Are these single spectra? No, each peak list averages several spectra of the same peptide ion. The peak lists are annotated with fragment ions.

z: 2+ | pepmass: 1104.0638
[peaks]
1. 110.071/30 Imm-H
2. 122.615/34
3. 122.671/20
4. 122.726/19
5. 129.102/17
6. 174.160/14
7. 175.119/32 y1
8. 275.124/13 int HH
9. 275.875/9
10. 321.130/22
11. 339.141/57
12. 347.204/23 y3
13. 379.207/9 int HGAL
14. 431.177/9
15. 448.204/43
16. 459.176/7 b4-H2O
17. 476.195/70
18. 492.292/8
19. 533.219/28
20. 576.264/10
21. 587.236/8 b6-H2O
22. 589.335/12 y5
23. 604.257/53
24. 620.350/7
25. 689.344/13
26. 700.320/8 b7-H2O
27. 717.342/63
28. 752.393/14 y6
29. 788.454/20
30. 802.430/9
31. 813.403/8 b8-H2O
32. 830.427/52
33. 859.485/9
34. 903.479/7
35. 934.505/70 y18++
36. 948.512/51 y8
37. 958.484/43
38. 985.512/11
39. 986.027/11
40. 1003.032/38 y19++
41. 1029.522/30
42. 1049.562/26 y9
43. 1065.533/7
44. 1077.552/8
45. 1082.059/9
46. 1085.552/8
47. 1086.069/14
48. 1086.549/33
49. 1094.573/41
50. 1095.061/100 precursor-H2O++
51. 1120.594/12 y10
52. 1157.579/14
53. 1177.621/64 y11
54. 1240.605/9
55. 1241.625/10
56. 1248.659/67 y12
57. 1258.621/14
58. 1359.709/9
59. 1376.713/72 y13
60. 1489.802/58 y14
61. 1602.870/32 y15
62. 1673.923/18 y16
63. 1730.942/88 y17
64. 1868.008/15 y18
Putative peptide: SN[Deamidated]HHGALLQAGATPVYLETAR
Confidence in the match: 98%
Theoretical neutral mass: 2206.1131 Da | Cleavages seen: 16 of 20 | Protein match: Inducible ornithine decarboxylase (speF, P24169) | Species: Escherichia coli | Residues the ladder does not order: S1-N2, P14-V15, L17-E18, T19-A20

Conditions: Organism(s): Escherichia coli. How were the ions fragmented? By HCD.